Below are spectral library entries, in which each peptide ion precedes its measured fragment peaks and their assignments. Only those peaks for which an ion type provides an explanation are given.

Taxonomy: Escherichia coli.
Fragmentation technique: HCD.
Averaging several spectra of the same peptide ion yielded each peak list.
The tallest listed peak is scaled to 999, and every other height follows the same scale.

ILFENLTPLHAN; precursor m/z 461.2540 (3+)
120.081 999 imm F
199.181 484 a2
227.175 332 b2
267.636 86 y5-NH3++
276.149 106 y5++
324.131 100 y3-NH3
341.157 686 y3
348.204 366 int(PLH)
391.163 343 int(FEN)
419.239 194 int(PLHA)
454.242 115 y4
503.286 94 b4
534.263 105 y5-NH3
551.291 863 y5
617.328 176 b5
652.341 113 y6
P(correct): 99%

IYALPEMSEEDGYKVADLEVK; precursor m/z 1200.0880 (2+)
227.102 111 int(PE)
235.108 36 int(YA)
246.181 111 y2
249.160 190 a2
277.155 562 b2
348.193 999 b3
357.213 43 y3-H2O
375.223 37 y3
433.283 70 a4
445.177 31 int(PEMS)
461.275 56 b4
488.311 116 y4
603.336 42 y5
674.376 79 y6
773.437 41 y7
856.907 53 y15++
857.396 35 y15++ M+1
901.534 62 y8
960.950 31 y17-H2O++
961.444 40 y17-NH3++
969.957 402 y17++
1026.506 79 y18++
1062.010 58 y19++
1121.625 161 y10
1236.658 80 y11
1365.696 86 y12
1494.724 48 y13
1581.765 140 y14
1712.815 56 y15
1841.829 31 y16
1911.867 41 b17
1920.896 82 y17-H2O
1938.912 472 y17
P(correct): 99%

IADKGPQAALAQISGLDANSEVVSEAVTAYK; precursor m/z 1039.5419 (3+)
101.071 217 imm Q
129.102 498 y1-H2O
130.087 155 y1-NH3
136.076 189 imm Y
147.113 297 y1
157.133 154 a2
202.082 64 int(NS)
214.154 63 int(QI-CO)
226.117 167 int(PQ)
242.149 151 int(QI)
244.129 87 int(DK)
310.176 304 y2
373.173 156 int(SGLD)
381.212 209 y3
426.732 265 b9++
482.261 716 y4
483.271 347 b10++
485.270 76 b5
518.793 143 b11++
581.331 214 y5
582.822 231 b12++
652.365 210 y6
710.383 138 b7
711.387 140 b15++
781.420 426 b8
834.451 62 b9-H2O
868.440 999 y8
965.541 403 b10
967.512 781 y9
1036.577 397 b11
1066.580 500 y10
1164.640 414 b12
1165.626 246 b12 M+1
1195.620 289 y11
1196.606 163 y11 M+1
1277.720 243 b13
1282.646 427 y12
1396.685 240 y13
1397.692 244 y13 M+1
1467.720 166 y14
1468.722 175 y14 M+1
1582.745 168 y15
P(correct): 98%

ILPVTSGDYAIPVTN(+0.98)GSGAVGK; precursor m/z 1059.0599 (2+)
129.102 144 y1-H2O
130.086 82 y1-NH3
136.076 139 imm Y
147.113 102 y1
157.134 131 int(AI-CO)
169.134 454 int(PV-CO)
185.129 112 int(AI)
197.129 369 int(PV)
199.181 176 a2
201.124 78 int(VT)
204.134 175 y2
227.176 177 b2
235.108 37 int(YA)
273.120 49 int(GSGA)
280.166 162 int(PVT-H2O)
298.176 350 int(PVT)
303.203 113 y3
324.228 82 b3
374.240 42 y4
385.208 62 int(PVTS)
407.157 51 int(GDYA)
413.203 53 int(PVTN(+0.98))
431.263 80 y5
518.294 83 y6
575.315 414 y7
690.341 288 y8
890.461 38 y10
969.501 116 y11-H2O
987.511 999 y11
1100.595 110 y12
1171.636 64 y13
P(correct): 99%